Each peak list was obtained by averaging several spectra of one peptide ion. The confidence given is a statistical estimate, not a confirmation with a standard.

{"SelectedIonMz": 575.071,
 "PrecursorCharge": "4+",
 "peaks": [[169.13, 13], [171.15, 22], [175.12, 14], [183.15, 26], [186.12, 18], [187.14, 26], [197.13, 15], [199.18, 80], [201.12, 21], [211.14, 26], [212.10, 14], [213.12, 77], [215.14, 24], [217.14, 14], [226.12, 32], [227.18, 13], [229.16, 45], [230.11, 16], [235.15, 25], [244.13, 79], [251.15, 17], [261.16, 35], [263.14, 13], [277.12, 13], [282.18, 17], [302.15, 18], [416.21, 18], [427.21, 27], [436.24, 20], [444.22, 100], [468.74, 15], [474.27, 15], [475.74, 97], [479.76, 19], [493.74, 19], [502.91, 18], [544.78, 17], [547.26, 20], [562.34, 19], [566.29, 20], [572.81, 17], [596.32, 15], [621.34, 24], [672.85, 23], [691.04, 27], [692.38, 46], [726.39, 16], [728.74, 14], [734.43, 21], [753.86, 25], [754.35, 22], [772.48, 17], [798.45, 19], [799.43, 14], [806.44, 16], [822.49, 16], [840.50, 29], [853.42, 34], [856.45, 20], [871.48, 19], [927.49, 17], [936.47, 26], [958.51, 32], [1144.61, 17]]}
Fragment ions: 261.16 = y2 +NK; 474.27 = y4 +NV; 621.34 = y5 +F; 734.43 = y6 +L; 871.48 = y7 +H; 436.24 = y7++; 958.51 = y8 +S; 479.76 = y8++; 1144.61 = y10 +SV; 572.81 = y10++; 672.85 = y12++ +AE; 691.04 = y19+++; 728.74 = y20+++ +I; 227.18 = b2 +LI; 840.50 = b8; 244.13 = y2-NH3; 822.49 = b8-H2O; 199.18 = a2
Peptide: LIGRPTTTLAESVSHLFNVNK
Confidence: 99%
Elemental formula: C102H169N29O31
Matched intensity: 30%
Residues whose order the peaks leave open: G3-T8, A10-E11, S12-V13, N18-V19, N20-K21

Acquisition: Sample origin: Escherichia coli. Peptides were fragmented with HCD.